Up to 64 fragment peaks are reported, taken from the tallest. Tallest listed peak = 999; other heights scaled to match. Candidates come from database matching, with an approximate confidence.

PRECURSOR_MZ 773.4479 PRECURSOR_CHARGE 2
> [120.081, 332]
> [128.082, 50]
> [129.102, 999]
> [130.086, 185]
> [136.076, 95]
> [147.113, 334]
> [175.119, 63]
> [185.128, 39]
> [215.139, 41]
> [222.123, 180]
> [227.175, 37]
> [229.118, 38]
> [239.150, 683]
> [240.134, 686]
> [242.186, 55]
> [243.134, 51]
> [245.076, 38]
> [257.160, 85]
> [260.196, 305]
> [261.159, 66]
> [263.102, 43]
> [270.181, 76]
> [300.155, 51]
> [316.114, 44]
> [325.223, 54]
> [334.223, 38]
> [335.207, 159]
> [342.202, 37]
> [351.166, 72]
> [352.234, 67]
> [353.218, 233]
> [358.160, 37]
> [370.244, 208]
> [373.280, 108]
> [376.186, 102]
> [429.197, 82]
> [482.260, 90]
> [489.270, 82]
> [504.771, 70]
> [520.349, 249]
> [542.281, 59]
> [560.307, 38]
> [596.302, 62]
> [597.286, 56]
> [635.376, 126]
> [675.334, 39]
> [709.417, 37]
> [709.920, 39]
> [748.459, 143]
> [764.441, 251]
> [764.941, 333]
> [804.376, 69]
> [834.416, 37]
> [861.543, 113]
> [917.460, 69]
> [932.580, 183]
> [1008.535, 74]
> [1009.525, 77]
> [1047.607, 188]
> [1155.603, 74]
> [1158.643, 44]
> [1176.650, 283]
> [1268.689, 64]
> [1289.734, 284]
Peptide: QKIEDALIDFLLK (prob. 99%)
Molecular formula: C72H120N16O21
Theoretical neutral mass: 1544.8814 Da
Mass error: -0.1 ppm
Bonds covered: 12 of 12
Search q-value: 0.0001
From protein: DUF1911 domain-containing protein (Cthe_2010, A3DGZ5)
Protein's organism: Acetivibrio thermocellus
Observed mass: 1544.881 Da
Peaks accounted for:
> [120.081, 332] <imm F>
> [128.082, 50] <unknown>
> [129.102, 999] <y1-H2O>
> [130.086, 185] <y1-NH3>
> [136.076, 95] <unknown>
> [147.113, 334] <y1>
> [175.119, 63] <unknown>
> [185.128, 39] <internal AL>
> [215.139, 41] <internal IE-CO>
> [222.123, 180] <unknown>
> [227.175, 37] <internal LI>
> [229.118, 38] <internal ID>
> [239.150, 683] <b2-H2O>
> [240.134, 686] <b2-NH3>
> [242.186, 55] <y2-H2O>
> [243.134, 51] <internal IE>
> [245.076, 38] <internal ED>
> [257.160, 85] <b2>
> [260.196, 305] <y2>
> [261.159, 66] <internal FL>
> [263.102, 43] <internal DF>
> [270.181, 76] <unknown>
> [300.155, 51] <internal DAL>
> [316.114, 44] <internal EDA>
> [325.223, 54] <unknown>
> [334.223, 38] <unknown>
> [335.207, 159] <unknown>
> [342.202, 37] <internal LID>
> [351.166, 72] <unknown>
> [352.234, 67] <b3-H2O>
> [353.218, 233] <b3-NH3>
> [358.160, 37] <internal IED>
> [370.244, 208] <b3>
> [373.280, 108] <y3>
> [376.186, 102] <internal IDF>
> [429.197, 82] <internal IEDA>
> [482.260, 90] <b4-NH3>
> [489.270, 82] <internal LIDF>
> [504.771, 70] <b9-H2O++>
> [520.349, 249] <y4>
> [542.281, 59] <unknown>
> [560.307, 38] <unknown>
> [596.302, 62] <b5-H2O>
> [597.286, 56] <b5-NH3>
> [635.376, 126] <y5>
> [675.334, 39] <unknown>
> [709.417, 37] <y12++>
> [709.920, 39] <y12++ isotope>
> [748.459, 143] <y6>
> [764.441, 251] <p-H2O++>
> [764.941, 333] <p-NH3++>
> [804.376, 69] <unknown>
> [834.416, 37] <unknown>
> [861.543, 113] <y7>
> [917.460, 69] <unknown>
> [932.580, 183] <y8>
> [1008.535, 74] <b9-H2O>
> [1009.525, 77] <b9-NH3>
> [1047.607, 188] <y9>
> [1155.603, 74] <b10-H2O>
> [1158.643, 44] <y10-H2O>
> [1176.650, 283] <y10>
> [1268.689, 64] <b11-H2O>
> [1289.734, 284] <y11>

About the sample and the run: Experimental condition: organism: SEM1b microbial consortium (Ruminiclostridium thermocellum, Coprothermobacter proteolyticus, Methanothermobacter thermautotrophicus and others); material: cells from culture; medium: spruce cellulose medium; time: 18 h. Cleaved with trypsin. Mass spectrometer: Q Exactive. Fragmentation method: HCD.